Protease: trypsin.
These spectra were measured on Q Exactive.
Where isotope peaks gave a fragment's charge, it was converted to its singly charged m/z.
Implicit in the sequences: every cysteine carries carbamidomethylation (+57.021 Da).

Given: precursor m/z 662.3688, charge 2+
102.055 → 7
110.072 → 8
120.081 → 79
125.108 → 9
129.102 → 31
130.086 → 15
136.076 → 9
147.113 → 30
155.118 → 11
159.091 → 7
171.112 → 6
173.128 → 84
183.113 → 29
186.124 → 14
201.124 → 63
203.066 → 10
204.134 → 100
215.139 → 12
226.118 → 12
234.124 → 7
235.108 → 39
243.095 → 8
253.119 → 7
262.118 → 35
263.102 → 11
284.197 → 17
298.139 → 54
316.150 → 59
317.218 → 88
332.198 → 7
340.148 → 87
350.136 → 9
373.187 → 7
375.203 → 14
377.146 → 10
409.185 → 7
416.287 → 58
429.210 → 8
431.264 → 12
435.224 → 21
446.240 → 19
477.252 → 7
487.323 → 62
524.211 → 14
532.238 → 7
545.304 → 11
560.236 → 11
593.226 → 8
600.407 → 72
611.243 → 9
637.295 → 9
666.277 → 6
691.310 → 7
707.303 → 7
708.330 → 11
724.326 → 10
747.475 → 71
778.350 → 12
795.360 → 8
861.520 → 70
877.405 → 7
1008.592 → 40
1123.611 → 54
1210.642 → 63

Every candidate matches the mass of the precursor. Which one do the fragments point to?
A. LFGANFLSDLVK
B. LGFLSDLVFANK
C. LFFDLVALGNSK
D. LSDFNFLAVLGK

LSDFNFLAVLGK, listed as D.

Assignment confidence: 99%
Annotated peaks:
120.081 → Imm-F
129.102 → y1-H2O+
130.086 → y1-NH3+
147.113 → y1+
171.112 → internal-AV
173.128 → a2+
183.113 → b2-H2O+
186.124 → y2-H2O+
201.124 → b2+
203.066 → internal-SD
204.134 → y2+
234.124 → internal-FN-CO
235.108 → internal-DF-CO
262.118 → internal-FN
263.102 → internal-DF
284.197 → internal-LAV
298.139 → b3-H2O+
316.150 → b3+
317.218 → y3+
332.198 → internal-FLA
350.136 → internal-SDF
375.203 → internal-NFL
377.146 → internal-DFN
409.185 → internal-FNF
416.287 → y4+
431.264 → y8++
446.240 → internal-NFLA
487.323 → y5+
524.211 → internal-DFNF
560.236 → b5-NH3+
600.407 → y6+
707.303 → b6-NH3+
724.326 → b6+
747.475 → y7+
861.520 → y8+
1008.592 → y9+
1123.611 → y10+
1210.642 → y11+